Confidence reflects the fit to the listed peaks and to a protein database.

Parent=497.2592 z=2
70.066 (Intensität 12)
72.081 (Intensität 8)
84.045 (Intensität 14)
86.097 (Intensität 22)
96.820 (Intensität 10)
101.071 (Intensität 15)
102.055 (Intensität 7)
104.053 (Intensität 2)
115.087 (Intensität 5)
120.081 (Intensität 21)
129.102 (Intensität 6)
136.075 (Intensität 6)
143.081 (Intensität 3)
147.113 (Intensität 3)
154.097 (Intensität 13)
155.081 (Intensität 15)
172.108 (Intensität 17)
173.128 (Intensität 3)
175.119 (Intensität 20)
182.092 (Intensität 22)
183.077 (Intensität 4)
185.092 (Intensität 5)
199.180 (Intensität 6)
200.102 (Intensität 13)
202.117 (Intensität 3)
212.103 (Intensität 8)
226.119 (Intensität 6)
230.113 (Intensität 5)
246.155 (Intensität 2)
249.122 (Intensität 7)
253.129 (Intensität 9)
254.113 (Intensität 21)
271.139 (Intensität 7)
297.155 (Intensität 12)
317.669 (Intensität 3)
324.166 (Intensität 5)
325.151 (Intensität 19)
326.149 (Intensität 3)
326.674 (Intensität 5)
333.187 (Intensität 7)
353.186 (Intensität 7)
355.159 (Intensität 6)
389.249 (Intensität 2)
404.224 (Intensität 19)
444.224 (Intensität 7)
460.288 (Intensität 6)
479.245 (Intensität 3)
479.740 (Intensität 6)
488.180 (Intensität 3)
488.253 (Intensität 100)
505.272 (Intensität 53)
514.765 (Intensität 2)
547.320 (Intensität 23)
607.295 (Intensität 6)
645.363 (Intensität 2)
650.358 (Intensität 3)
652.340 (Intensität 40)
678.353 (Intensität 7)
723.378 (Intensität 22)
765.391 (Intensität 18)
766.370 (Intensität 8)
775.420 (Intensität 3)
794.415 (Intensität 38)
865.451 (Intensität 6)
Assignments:
175.119 → y1+ +R
246.155 → y2+ +A
333.187 → y3+ +S
404.224 → y4+ +A
505.272 → y5+ +T
652.340 → y6+ +F
326.674 → y6++
723.378 → y7+ +A
794.415 → y8+ +A
865.451 → y9+ +A
200.102 → b2+ +QA
271.139 → b3+ +A
317.669 → y6-H2O++
353.186 → y7-H2O++
182.092 → b2-H2O+
183.077 → b2-NH3+
253.129 → b3-H2O+
254.113 → b3-NH3+
324.166 → b4-H2O+
325.151 → b4-NH3+
101.071 → a1+
172.108 → a2+
488.253 → precursor-H2O++
115.087 → internal AA-CO
143.081 → internal AA
212.103 → internal ASA-H2O
230.113 → internal ASA
249.122 → internal FT
84.045 → immonium Q-NH3
120.081 → immonium F
Peptide matches:
  QAAAFTASAR (0.99)
PTMs: none
Monoisotopic mass: 992.5039 Da
Mass error: -0.1 ppm
Bonds covered: 9 of 9
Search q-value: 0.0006

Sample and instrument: Sample details: organism: Synechococcus; treatment: uninfected. The digest was prepared with trypsin. Mass spectrometer Q Exactive, fragmentation HCD.